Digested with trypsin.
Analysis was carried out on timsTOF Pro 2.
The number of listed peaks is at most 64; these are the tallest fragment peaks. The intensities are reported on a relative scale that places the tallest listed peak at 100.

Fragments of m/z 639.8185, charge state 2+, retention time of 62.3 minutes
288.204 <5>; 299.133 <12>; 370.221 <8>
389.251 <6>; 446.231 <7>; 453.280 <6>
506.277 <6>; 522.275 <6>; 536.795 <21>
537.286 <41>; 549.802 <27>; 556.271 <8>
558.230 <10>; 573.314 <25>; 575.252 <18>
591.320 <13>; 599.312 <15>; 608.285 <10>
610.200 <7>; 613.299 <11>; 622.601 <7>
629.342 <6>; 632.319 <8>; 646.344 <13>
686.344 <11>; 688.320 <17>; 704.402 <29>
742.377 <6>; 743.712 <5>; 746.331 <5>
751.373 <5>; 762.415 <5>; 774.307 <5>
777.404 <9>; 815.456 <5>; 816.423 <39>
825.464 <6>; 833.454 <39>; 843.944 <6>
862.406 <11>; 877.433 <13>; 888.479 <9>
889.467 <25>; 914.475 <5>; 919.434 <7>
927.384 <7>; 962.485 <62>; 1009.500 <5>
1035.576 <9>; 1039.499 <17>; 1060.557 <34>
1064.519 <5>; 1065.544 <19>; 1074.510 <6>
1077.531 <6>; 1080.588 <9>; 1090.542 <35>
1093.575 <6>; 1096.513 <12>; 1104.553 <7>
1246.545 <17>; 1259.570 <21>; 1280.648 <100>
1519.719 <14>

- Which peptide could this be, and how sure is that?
  STQEEIW[Oxidation]TLR
Match probability: 90%

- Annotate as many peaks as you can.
  288.20 is y(2), 299.13 is b(3)-H2O, 389.25 is y(3), 573.31 is y(4)-H2O, 591.32 is y(4), 688.32 is b(6), 704.40 is y(5), 815.46 is y(6)-H2O, 816.42 is y(6)-NH3, 833.45 is y(6), 962.49 is y(7), 1090.54 is y(8)

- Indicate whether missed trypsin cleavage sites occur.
  None.